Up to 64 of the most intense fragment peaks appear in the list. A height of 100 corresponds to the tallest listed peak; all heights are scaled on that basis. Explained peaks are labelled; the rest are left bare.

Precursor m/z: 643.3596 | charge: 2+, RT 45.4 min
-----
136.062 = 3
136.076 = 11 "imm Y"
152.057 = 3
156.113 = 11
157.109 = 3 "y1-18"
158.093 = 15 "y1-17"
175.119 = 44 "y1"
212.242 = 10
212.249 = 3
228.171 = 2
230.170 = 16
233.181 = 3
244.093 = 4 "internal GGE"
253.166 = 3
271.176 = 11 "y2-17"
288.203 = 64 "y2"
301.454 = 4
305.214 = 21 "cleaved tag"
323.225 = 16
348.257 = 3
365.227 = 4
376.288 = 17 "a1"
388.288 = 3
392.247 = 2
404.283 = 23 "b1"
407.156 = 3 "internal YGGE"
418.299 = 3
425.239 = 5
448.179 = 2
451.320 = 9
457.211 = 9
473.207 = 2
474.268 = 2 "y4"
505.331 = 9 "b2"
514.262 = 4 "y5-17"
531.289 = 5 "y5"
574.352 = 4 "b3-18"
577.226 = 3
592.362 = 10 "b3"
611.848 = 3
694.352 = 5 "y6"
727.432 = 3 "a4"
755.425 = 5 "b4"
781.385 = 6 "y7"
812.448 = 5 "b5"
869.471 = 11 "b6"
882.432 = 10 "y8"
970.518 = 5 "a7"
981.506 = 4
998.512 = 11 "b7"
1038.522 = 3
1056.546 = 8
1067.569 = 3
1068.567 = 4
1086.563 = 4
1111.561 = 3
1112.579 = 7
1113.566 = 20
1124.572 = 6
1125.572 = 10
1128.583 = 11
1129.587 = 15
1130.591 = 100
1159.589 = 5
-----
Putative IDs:
#1 [TMTpro]-VTSYGGELR: 0.99
Molecular formula: C50[13C]7H93N13[15N]2O18
Theoretical neutral mass: 1284.6999 Da
Bonds covered: 8 of 8
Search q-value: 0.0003
From protein: Basement membrane-specific heparan sulfate proteoglycan core protein (Hspg2, Q05793)
Measured neutral mass: 1284.705 Da
Residues whose order the peaks leave open: none

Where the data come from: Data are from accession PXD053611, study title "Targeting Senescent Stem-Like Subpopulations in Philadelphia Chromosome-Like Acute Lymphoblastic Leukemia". Species of origin: Mus musculus. Cells were lysed, digested, desalted and labelled with TMT16, then pooled. The pool was separated by high-pH HPLC into 40 fractions concatenated to 20. Phosphopeptides were enriched with TiO2 and analysed on a Q Exactive HF. Digestion protease: trypsin. Instrument used: Q Exactive HF. Fragmentation used: HCD.